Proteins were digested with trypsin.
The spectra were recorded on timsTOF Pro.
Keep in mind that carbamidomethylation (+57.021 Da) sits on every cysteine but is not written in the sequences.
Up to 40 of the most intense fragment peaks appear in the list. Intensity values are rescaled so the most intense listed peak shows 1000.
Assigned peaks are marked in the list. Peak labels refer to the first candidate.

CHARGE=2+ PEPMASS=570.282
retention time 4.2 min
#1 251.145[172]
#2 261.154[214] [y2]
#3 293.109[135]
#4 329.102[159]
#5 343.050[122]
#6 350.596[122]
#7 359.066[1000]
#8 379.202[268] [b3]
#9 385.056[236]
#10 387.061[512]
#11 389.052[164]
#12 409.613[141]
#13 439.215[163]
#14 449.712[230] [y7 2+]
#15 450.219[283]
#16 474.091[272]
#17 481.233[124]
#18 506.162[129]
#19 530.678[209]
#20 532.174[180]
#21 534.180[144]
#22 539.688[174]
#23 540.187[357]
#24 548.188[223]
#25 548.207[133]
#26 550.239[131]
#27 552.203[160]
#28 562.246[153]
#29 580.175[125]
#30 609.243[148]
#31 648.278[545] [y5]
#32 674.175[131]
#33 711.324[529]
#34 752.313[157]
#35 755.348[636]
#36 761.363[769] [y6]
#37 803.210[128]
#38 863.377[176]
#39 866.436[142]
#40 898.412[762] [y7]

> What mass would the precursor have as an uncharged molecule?
1138.549 Da, i.e. (m/z − 1.00728) × 2.

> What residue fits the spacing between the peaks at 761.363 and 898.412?
The distance between the peaks is 137.049, which fits the residue mass of histidine (H), 137.059.

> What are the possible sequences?
- LQHLEEENK 0.99